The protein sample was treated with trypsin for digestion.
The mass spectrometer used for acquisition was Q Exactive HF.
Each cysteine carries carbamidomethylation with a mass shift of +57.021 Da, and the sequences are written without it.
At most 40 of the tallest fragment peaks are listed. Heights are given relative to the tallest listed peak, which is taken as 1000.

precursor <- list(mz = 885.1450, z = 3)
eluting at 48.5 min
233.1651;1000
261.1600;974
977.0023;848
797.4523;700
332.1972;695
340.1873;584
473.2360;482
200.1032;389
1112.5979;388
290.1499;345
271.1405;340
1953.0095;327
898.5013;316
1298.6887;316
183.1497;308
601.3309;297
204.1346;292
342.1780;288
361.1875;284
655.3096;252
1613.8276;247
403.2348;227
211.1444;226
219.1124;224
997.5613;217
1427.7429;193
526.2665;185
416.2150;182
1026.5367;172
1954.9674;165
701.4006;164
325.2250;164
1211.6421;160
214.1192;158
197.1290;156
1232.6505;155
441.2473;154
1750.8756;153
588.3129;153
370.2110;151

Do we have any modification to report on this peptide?
No.

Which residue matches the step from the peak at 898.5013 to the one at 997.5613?
The match is valine (V): gap 99.0600, residue mass 99.0684.

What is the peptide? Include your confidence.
{"IFAAAKVPIEWESVDVTPVKGPDGK": "secure, 99%"}

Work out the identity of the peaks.
233.1651: a2
261.1600: b2
977.0023: y18^2
797.4523: y8
332.1972: b3
340.1873: internal PIE
473.2360: y5
1112.5979: y11
290.1499: internal FAA
1953.0095: y18
898.5013: y9
1298.6887: y13
183.1497: internal PI-CO
601.3309: y6
204.1346: y2
361.1875: internal FAAA
655.3096: internal PIEWE
1613.8276: y15
403.2348: b4
211.1444: internal PI
219.1124: internal FA
997.5613: y10
1427.7429: y14
526.2665: internal PIEW
416.2150: y4
1026.5367: y19^2
325.2250: internal KVP
214.1192: internal AAA
197.1290: internal VP

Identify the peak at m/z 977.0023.
Ion y18^2 is the peak at m/z 977.0023: the last 18 residues (PIEWESVDVTPVKGPDGK), charge 2+.

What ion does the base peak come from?
The peak at m/z 233.1651 is the ion a2, which here means the first 2 residues (IF), charge 1+, minus CO.

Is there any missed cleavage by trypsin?
The sequence shows 2: after K6 and K20.